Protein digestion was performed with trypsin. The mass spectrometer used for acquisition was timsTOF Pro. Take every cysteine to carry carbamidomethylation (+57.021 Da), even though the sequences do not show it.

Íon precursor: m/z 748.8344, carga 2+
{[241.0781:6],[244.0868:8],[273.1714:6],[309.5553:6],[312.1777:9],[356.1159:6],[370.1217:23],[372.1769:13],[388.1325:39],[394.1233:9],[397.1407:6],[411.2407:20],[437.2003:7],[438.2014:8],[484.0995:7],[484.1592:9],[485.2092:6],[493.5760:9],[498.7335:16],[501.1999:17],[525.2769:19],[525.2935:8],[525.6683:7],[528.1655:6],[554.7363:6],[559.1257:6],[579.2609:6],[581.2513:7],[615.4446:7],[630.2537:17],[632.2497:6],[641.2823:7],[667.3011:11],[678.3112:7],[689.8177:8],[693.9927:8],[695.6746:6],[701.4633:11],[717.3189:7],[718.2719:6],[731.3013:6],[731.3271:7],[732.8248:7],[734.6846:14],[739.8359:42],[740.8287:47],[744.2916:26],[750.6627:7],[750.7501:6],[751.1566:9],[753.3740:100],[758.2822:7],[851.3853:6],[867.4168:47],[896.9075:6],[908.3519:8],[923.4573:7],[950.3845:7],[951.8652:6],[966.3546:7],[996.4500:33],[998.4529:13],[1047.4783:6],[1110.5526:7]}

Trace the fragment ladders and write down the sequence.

The 2+ precursor ion, m/z 748.8344, has neutral mass 1495.654 Da.

y ions, from the C-terminus, starting at water plus a proton (19.018):
y2 312.1777: +293.1599 = perhaps H + R (order unknown)
y3 411.2407: +99.0630 = V
y4 525.2935: +114.0528 = N
y6 753.3740: +228.0805 = perhaps M + P, or N + N (order unknown)
y7 867.4168: +114.0428 = N
y8 996.4500: +129.0332 = E
Delta mass, final y ion to intact peptide (MH+): 500.21 = a gap that this step does not resolve

Starting from a proton (1.007), the b series reads from the N-terminus:
b ion 388.1325: +387.1252 = a gap that this step does not resolve
b ion 630.2537: +242.1212 = perhaps E + L/I, or K + N, or N + Q (order unknown)
b ion 744.2916: +114.0379 = N

b 388.1325 plus y 996.4500 differs from the neutral mass plus two protons by 113.09 = L/I

Combined: <387.1252>LEN<228.0805>NV<293.1599>. These steps give only the mass of each gap. Any L could be I.

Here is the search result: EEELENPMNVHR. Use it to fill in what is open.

387.1252 = EEE (calculated 387.128)
228.0805 = PM (calculated 228.093)
293.1599 = HR (calculated 293.160)
Peptide mass: 1495.673 Da (calculated).

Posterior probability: 99%
Annotation: 312.1777 [y2]; 411.2407 [y3]; 525.2935 [y4]; 753.3740 [y6]; 867.4168 [y7]; 996.4500 [y8]; 498.7335 [y8(2+)]; 388.1325 [b3]; 630.2537 [b5]; 744.2916 [b6]; 241.0781 [b2-H2O]; 370.1217 [b3-H2O]; 739.8359 [parent-H2O(2+)]; 579.2609 [int PMNVH]